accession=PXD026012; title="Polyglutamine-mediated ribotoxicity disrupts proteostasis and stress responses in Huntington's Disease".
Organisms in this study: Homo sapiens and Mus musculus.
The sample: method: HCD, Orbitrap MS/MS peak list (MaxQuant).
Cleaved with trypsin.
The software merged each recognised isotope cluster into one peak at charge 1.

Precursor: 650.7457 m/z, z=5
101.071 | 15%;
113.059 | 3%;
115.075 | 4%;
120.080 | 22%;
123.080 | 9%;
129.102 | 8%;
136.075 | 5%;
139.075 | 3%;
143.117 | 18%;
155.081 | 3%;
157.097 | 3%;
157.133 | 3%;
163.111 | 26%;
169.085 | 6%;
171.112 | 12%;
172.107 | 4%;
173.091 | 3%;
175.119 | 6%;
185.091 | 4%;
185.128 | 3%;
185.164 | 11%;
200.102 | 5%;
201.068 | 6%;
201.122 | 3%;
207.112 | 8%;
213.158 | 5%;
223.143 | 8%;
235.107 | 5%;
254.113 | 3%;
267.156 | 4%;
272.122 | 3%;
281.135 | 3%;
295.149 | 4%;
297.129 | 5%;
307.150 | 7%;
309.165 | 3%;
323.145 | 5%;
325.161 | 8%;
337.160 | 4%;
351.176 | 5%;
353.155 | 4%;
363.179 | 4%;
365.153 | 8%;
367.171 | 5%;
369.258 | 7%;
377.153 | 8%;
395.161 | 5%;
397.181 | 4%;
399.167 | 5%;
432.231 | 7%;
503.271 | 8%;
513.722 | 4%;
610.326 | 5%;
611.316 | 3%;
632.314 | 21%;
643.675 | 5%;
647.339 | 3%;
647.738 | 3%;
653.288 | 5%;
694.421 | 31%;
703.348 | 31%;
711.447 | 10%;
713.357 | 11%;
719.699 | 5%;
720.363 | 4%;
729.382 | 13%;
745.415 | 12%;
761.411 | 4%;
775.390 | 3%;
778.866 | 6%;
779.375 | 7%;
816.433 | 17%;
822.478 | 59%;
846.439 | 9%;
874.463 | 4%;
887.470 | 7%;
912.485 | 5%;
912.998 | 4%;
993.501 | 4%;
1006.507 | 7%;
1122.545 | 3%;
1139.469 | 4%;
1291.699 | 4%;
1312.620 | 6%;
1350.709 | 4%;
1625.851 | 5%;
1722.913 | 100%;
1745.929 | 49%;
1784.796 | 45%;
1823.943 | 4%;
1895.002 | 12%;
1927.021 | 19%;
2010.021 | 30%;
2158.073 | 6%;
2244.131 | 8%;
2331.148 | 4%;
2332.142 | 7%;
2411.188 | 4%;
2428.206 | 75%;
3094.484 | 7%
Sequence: no confident match